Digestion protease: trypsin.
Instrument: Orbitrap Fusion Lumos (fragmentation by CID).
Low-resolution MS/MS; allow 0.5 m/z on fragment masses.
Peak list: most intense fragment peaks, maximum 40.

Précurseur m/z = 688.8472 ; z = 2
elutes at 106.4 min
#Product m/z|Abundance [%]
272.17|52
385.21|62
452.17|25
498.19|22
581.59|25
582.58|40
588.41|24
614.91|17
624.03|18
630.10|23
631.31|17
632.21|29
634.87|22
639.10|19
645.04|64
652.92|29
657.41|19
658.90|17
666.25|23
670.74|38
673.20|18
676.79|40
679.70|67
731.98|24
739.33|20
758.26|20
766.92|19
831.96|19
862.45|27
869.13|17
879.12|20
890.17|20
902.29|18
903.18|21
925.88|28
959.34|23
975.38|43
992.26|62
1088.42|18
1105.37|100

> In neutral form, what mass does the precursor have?
Computed: 1375.680 Da. Method: (m/z − 1.00728) × 2.

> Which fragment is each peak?
272.17 -> y2+; 385.21 -> y3+; 498.19 -> y4+; 645.04 -> y5+; 758.26 -> y6+; 731.98 -> b6+; 879.12 -> b7+; 992.26 -> b8+; 1105.37 -> b9+; 1088.42 -> b9-NH3+; 679.70 -> precursor-H2O++

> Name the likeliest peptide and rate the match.
#1 DNMEELFLIPR: very high, 99%

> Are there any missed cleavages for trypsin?
None present.

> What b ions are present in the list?
b6, b7, b8 and b9.